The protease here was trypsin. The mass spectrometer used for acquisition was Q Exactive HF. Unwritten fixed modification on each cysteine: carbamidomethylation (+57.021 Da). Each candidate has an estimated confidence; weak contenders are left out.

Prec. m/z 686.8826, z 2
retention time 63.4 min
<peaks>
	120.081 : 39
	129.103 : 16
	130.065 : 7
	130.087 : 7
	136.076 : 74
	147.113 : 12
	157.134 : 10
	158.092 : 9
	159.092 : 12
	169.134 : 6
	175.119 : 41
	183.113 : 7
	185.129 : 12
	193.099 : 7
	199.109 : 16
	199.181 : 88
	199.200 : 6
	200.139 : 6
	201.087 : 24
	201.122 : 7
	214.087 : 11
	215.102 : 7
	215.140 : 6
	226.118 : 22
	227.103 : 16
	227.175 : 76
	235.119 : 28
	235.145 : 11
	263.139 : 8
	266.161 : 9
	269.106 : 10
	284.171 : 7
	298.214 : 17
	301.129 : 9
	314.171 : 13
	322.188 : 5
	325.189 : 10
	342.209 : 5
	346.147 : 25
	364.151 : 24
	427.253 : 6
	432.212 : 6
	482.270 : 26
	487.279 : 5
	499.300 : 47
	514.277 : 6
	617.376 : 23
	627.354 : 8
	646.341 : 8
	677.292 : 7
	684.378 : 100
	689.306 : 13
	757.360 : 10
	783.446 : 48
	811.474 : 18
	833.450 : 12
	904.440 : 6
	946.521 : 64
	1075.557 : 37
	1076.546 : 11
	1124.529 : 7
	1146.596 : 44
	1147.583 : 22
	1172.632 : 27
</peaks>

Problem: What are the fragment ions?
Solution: y1 +R 175.119 | y4 +PQV 499.300 | y5 +Q 627.354 | y6 +G 684.378 | y7 +V 783.446 | y8 +Y 946.521 | y9 +E 1075.557 | y10 +A 1146.596 | b2 +LL 227.175 | b3 +A 298.214 | b4 +E 427.253 | y1-NH3 158.092 | y4-NH3 482.270 | a2 199.181 | int. LA-CO 157.134 | int. LA 185.129 | int. AE 201.087 | int. QP 226.118 | int. YV-CO 235.145 | int. YV 263.139 | int. LAE 314.171 | int. PQV 325.189 | int. AEY 364.151 | imm. Y 136.076

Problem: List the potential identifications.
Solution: LLAEYVGQPQVR
Match confidence: 0.99

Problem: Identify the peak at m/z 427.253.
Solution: m/z 427.253 is assigned as b4, that is, the first 4 residues (LLAE), charge 1+.